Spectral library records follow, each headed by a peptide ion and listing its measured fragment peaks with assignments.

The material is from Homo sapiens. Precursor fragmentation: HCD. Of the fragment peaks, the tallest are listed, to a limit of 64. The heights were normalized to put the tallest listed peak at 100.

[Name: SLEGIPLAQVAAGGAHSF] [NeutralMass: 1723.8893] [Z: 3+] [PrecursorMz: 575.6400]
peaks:
> 110.072 25 <imm H>
> 115.087 4 <AA-CO internal>
> 120.081 5 <imm F>
> 136.076 4
> 143.082 4 <AA internal>
> 147.112 4
> 173.129 100 <a(2)>
> 173.142 7
> 183.149 25 <IP-CO internal>
> 187.071 4 <EG internal>
> 199.181 4
> 200.103 18 <AQ internal>
> 201.124 56 <b(2)>
> 210.149 8
> 211.144 25 <IP internal>
> 225.098 6 <HS internal>
> 254.150 5
> 279.631 4
> 282.182 19 <PLA internal>
> 295.152 6
> 299.207 7
> 323.145 8 <GGAH internal>
> 330.167 6 <b(3)>
> 337.212 5
> 366.186 5
> 369.177 6 <b(4)-H2O>
> 370.996 6
> 372.166 9 <y(3)-H2O>
> 378.449 4
> 387.187 31 <b(4)>
> 390.180 34 <y(3)>
> 394.182 10
> 410.184 6
> 410.240 39 <PLAQ internal>
> 411.189 6
> 420.868 6
> 453.346 9
> 465.221 10
> 472.279 23 <a(5)>
> 482.263 8 <b(5)-H2O>
> 500.272 24 <b(5)>
> 502.896 7
> 509.306 5 <PLAQV internal>
> 518.231 6 <y(5)>
> 552.253 8
> 566.428 6
> 566.925 19
> 597.320 9 <b(6)>
> 613.324 20 <y(13)++>
> 628.287 7 <y(7)-H2O>
> 646.296 61 <y(7)>
> 667.768 6
> 699.328 7 <y(8)-H2O>
> 709.397 8
> 710.409 8 <b(7)>
> 717.332 72 <y(8)>
> 781.453 7 <b(8)>
> 795.638 8
> 816.401 28 <y(9)>
> 909.500 24 <b(9)>
> 928.441 5
> 1015.501 6 <y(11)>
> 1016.490 6
> 1561.555 6
END
Confidence: firm, 99%